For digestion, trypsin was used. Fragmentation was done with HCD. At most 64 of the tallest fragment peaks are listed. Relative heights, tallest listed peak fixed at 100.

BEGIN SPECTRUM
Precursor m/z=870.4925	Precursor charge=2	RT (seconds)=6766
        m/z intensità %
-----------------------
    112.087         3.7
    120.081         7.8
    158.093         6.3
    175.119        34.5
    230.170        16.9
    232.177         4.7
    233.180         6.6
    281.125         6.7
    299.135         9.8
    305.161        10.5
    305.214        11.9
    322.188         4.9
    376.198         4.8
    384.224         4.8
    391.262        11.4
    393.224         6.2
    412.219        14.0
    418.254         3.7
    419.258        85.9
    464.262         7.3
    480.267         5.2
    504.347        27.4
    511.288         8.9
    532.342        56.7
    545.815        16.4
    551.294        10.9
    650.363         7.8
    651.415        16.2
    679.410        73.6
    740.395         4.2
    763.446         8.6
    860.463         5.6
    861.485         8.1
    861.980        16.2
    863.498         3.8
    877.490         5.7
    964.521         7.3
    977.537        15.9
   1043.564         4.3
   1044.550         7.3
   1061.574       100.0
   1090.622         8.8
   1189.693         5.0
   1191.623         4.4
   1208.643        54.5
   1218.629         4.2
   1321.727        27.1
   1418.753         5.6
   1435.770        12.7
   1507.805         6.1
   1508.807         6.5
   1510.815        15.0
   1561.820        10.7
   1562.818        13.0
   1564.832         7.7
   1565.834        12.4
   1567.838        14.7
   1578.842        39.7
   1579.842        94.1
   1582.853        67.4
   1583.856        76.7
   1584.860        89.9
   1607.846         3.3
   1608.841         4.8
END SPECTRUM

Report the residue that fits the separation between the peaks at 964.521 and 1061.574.
Gap: 97.053 | Match: proline (P) | Residue mass: 97.053

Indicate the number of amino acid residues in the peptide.
A total of 13 residues.

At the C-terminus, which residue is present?
Arginine (R)

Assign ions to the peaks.
mz,ion
175.12,y1 +R
322.19,y2 +F
393.22,y3 +A
464.26,y4 +A
551.29,y5 +S
650.36,y6 +V
763.45,y7 +L
877.49,y8 +N
964.52,y9 +S
1061.57,y10 +P
1208.64,y11 +F
1321.73,y12 +I
419.26,b1 +[+304.2071]-N
532.34,b2 +I
679.41,b3 +F
863.50,b5 +PS
977.54,b6 +N
1090.62,b7 +L
1189.69,b8 +V
158.09,y1-NH3
305.16,y2-NH3
376.20,y3-NH3
860.46,y8-NH3
1043.56,y10-H2O
1044.55,y10-NH3
1191.62,y11-NH3
391.26,a1
504.35,a2
651.42,a3
861.49,prec-H2O²⁺
861.98,prec-NH3²⁺
281.13,int(PSN-H2O)
299.14,int(PSN)
412.22,int(PSNL)
511.29,int(PSNLV)
112.09,imm(R-NH3)
120.08,imm(F)
305.21,cleaved tag

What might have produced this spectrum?
[+304.2071]-NIFPSNLVSAAFR, probability 0.99

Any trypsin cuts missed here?
The peptide contains none.

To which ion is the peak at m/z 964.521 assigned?
The identity of the m/z 964.521 peak is y9: the last 9 residues (SNLVSAAFR), charge 1+.

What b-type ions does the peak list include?
b1, b2, b3, b5, b6, b7 and b8.